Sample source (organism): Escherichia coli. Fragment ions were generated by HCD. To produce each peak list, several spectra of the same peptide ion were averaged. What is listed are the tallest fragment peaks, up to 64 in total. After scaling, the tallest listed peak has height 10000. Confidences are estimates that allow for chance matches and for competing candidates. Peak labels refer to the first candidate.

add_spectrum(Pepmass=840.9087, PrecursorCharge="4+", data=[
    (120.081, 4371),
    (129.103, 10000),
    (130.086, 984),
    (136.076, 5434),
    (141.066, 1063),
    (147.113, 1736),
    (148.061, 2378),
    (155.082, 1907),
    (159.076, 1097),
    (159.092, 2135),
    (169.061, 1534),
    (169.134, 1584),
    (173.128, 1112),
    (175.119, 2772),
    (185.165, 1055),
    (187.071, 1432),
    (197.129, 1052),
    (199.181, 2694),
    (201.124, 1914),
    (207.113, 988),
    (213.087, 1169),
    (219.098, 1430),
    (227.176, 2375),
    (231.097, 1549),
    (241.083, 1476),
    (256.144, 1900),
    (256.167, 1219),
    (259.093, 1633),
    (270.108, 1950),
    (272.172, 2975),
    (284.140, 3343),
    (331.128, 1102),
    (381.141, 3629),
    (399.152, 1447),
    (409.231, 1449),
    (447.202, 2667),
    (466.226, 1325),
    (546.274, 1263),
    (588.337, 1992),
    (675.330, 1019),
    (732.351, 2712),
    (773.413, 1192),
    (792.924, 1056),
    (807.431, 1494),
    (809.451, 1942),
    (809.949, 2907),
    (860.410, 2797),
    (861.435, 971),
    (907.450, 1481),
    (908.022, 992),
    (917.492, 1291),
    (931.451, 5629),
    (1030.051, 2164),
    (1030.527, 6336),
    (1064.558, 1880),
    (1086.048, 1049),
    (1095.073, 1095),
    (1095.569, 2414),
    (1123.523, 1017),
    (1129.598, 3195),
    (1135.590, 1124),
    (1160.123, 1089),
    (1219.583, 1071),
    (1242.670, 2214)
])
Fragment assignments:
mz,ion
136.08,Imm-Y
159.08,a2
159.09,Imm-W
169.06,b2-H2O
175.12,y1
187.07,b2
270.11,b3-H2O
272.17,y2
399.15,b4-H2O
409.23,y3
447.20,PWY internal
466.23,y8++
546.27,PWYV internal
675.33,y5
732.35,y6
792.92,y14++
860.41,y7
931.45,y8
1030.53,y9
1086.05,y19++
1129.60,y10
1135.59,y20++
1242.67,y11
Top candidate: EGTEEPWYVVDKDVEN[+0.9840]NILVVAQGHEHPR (55%); EGTEEPWYVVDKDVENN[+0.9840]ILVVAQGHEHPR (45%)
The site of the modification is ambiguous.
Source protein: tRNA-specific 2-thiouridylase MnmA (mnmA, P25745); Position in protein: 253-281